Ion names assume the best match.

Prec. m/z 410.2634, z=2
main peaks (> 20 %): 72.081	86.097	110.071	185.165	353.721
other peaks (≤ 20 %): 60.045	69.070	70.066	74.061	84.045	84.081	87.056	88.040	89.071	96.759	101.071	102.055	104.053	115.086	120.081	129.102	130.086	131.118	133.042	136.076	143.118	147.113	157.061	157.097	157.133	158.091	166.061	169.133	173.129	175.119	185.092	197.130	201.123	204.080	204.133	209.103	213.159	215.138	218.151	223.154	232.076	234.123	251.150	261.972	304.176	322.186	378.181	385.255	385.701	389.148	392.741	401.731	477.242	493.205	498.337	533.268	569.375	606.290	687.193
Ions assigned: 175.12 [y1], 385.26 [y3], 498.34 [y4], 569.38 [y5], 353.72 [y6^2], 251.15 [b2], 322.19 [b3], 158.09 [y1-17], 304.18 [b3-18], 223.15 [a2], 209.10 [internal HA], 70.07 [imm. P], 86.10 [imm. L/I], 110.07 [imm. H]
Best candidate: IHAIPLR (firm)
Mods: none
Elemental formula: C38H66N12O8
Monoisotopic mass: 818.5127 Da
Precursor error: -0.5 ppm
Share of listed intensity explained: 52%
Source protein: G protein beta 1 subunit (TRIADDRAFT_64010, B3RZG6)
Protein positions: 90-96

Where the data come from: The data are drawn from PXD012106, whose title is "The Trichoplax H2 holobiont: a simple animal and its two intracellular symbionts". Organism of origin: Trichoplax sp. H2. Sample details: material: whole animals. Protein digestion was performed with trypsin. Fragment spectra were generated by HCD and measured on Q Exactive.